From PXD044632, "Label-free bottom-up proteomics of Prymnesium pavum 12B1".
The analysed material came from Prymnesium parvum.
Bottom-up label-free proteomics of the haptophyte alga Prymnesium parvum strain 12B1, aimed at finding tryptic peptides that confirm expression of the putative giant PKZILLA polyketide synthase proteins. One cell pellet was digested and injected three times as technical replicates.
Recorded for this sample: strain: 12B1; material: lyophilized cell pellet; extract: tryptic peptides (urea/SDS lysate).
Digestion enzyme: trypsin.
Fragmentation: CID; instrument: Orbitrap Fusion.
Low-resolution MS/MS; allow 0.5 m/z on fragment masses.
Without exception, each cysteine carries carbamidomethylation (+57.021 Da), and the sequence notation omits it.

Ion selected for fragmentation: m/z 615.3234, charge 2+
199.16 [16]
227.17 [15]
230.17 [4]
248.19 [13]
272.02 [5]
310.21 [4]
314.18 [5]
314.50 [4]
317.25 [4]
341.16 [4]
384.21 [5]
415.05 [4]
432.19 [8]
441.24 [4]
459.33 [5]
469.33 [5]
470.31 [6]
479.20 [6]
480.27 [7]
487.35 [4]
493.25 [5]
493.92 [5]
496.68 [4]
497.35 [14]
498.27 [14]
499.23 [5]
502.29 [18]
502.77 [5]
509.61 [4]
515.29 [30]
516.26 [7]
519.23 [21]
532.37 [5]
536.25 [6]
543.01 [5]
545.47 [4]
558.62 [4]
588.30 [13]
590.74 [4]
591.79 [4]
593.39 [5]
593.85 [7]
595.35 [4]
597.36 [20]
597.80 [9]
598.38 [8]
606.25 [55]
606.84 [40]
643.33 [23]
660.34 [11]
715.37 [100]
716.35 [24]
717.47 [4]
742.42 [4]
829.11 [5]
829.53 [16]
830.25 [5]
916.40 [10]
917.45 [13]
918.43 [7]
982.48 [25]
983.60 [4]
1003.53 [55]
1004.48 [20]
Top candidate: LLSSNPVSDAAR
Probability correct: 0.99
Alternative assignments: nothing close
Calculated monoisotopic mass: 1228.6412 Da; Precursor mass error: -7.2 ppm; Backbone bonds with an ion: 7 of 11; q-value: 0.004; From protein: Carbohydrate kinase FGGY C-terminal domain-containing protein (AB1Y20_004797, A0AB34IXG6); Position in protein: 294-305; Protein's organism: Prymnesium parvum; Neutral mass: 1228.632 Da; Order not fixed by the main ion series: P6-V7, A10-R12
Annotation: 317.25 is y3+, 432.19 is y4+, 519.23 is y5+, 715.37 is y7+, 829.53 is y8+, 916.40 is y9+, 1003.53 is y10+, 227.17 is b2+, 314.18 is b3+, 515.29 is b5+, 497.35 is b5-H2O+, 498.27 is b5-NH3+, 595.35 is b6-NH3+, 199.16 is a2+, 487.35 is a5+, 502.29 is y10++ or y5-NH3+, 606.25 is prec-H2O++, 499.23 is b5-NH3+ isotope, 516.26 is b5+ isotope, 716.35 is y7+ isotope, 1004.48 is y10+ isotope